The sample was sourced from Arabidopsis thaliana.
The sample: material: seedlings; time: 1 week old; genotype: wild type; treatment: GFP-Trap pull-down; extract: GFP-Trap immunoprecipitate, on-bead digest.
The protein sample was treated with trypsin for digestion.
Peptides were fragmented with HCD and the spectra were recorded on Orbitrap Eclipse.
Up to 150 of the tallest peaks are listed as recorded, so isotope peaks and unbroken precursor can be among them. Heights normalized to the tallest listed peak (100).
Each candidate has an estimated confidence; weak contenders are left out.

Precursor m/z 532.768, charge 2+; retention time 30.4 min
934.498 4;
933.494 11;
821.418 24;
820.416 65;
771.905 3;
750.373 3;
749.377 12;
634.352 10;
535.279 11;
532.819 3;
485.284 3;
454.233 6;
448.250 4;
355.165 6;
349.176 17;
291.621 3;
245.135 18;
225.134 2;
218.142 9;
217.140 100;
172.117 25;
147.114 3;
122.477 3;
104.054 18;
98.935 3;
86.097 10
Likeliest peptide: MIADVSVSDK (99%)
Chemical formula: C44H77N11O17S | Backbone bonds with an ion: 8 of 9 | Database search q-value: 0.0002
Matched peaks: 147.114 y1, 349.176 y3, 448.250 y4, 535.279 y5, 634.352 y6, 749.377 y7, 820.416 y8, 933.494 y9, 245.135 b2, 217.140 a2, 86.097 imm. L/I, 104.054 imm. M, 218.142 a2 M+1, 821.418 y8 M+1, 934.498 y9 M+1